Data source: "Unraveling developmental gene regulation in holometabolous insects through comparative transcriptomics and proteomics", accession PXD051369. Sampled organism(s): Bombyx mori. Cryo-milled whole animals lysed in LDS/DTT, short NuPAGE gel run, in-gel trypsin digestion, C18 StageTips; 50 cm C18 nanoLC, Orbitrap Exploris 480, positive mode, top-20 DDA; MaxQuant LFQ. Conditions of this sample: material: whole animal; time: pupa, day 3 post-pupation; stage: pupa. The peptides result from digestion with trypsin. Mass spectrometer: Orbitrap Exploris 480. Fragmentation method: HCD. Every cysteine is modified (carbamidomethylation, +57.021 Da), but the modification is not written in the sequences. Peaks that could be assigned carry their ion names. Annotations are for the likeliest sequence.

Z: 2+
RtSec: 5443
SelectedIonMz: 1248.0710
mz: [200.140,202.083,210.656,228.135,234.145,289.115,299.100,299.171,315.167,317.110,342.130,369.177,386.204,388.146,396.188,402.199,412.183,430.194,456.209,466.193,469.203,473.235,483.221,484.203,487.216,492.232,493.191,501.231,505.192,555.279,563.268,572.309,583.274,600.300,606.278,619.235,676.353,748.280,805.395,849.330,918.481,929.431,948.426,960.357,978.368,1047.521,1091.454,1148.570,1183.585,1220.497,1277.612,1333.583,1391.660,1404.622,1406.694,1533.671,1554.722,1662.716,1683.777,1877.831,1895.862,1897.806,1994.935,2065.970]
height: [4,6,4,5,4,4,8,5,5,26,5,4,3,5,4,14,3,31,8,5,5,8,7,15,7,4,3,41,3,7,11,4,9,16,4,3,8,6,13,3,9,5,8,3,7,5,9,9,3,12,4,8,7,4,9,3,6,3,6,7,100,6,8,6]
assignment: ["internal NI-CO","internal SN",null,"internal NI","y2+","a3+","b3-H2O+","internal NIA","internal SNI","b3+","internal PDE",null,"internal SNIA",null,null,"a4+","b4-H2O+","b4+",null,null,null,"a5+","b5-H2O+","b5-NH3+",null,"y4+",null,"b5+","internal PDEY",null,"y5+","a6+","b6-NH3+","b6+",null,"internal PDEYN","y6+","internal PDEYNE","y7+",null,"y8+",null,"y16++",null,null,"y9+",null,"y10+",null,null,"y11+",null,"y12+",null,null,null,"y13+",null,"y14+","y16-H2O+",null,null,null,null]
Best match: DSNIAVPDEYNETEIEIAEESK (prob. 99%)
Mods: none | Chemical formula: C105H163N25O45 | Theoretical neutral mass: 2494.1235 Da | Precursor neutral mass: 2494.127 Da | Residues the ladder does not order: D1-N3, P7-D8, S21-K22